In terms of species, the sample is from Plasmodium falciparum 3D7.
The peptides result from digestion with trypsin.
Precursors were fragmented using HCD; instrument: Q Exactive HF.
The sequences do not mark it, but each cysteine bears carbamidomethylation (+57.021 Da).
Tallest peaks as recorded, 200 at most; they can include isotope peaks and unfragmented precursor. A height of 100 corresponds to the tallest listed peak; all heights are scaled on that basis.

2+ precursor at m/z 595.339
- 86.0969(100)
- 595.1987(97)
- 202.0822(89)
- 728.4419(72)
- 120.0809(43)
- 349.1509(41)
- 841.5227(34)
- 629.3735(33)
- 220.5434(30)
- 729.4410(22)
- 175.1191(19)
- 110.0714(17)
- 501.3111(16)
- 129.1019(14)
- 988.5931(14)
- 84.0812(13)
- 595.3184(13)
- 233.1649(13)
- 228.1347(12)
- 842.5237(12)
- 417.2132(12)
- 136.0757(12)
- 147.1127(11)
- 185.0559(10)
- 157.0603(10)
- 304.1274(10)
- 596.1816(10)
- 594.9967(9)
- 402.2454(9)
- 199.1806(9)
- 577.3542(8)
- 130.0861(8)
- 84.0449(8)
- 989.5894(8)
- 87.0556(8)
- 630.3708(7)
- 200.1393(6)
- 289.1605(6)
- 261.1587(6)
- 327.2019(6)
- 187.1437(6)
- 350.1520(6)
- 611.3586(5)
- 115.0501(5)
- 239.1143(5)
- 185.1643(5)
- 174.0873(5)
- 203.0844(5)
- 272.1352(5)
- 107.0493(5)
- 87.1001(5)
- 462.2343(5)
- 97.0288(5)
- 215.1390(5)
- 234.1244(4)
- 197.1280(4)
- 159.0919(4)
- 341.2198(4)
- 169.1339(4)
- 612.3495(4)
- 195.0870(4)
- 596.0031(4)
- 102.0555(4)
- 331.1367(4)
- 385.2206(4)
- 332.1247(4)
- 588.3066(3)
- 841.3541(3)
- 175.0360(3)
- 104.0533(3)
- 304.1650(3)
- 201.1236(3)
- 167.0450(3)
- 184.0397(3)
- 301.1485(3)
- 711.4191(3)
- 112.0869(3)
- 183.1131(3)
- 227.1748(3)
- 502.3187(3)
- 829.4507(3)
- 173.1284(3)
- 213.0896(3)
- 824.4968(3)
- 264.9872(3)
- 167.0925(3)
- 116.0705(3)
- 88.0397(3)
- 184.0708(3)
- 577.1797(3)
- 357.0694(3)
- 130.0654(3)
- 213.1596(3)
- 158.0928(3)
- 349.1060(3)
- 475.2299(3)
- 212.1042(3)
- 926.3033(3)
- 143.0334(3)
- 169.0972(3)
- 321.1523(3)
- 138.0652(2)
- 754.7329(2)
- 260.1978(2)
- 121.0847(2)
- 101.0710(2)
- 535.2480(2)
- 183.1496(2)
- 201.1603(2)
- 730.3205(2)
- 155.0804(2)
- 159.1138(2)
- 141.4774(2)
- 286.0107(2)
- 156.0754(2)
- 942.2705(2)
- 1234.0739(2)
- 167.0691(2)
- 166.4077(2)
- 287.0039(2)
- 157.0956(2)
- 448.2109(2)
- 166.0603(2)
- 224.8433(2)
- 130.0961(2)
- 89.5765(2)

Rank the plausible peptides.
SNFIVQVLNR (prob. 0.99)

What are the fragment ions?
175.1191 = y1; 289.1605 = y2; 402.2454 = y3; 501.3111 = y4; 629.3735 = y5; 728.4419 = y6; 841.5227 = y7; 988.5931 = y8; 202.0822 = b2; 349.1509 = b3; 462.2343 = b4; 158.0928 = y1-NH3; 272.1352 = y2-NH3; 385.2206 = y3-NH3; 612.3495 = y5-NH3; 711.4191 = y6-NH3; 824.4968 = y7-NH3; 184.0708 = b2-H2O; 185.0559 = b2-NH3; 331.1367 = b3-H2O; 332.1247 = b3-NH3; 174.0873 = a2; 321.1523 = a3; 185.1643 = IV-CO internal; 200.1393 = VQ-CO internal; 213.1596 = IV internal; 228.1347 = VQ internal; 233.1649 = FI-CO internal; 261.1587 = FI internal; 327.2019 = VQV internal; 341.2198 = IVQ internal; 84.0449 = imm Q-NH3; 86.0969 = imm L/I; 87.0556 = imm N; 101.0710 = imm Q; 112.0869 = imm R-NH3; 120.0809 = imm F; 87.1001 = imm L/I iso1; 121.0847 = imm F iso1; 203.0844 = b2 iso1; 350.1520 = b3 iso1; 502.3187 = y4 iso1; 729.4410 = y6 iso1; 842.5237 = y7 iso1; 989.5894 = y8 iso1

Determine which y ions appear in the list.
y1, y2, y3, y4, y5, y6, y7 and y8.

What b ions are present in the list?
b2, b3 and b4.

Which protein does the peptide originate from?
Eukaryotic translation initiation factor 3 subunit E (PF3D7_0528200, Q8I3I5), residues 461 to 470.

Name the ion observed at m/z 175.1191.
The peak at m/z 175.1191 is y1: the last residue (R), charge 1+.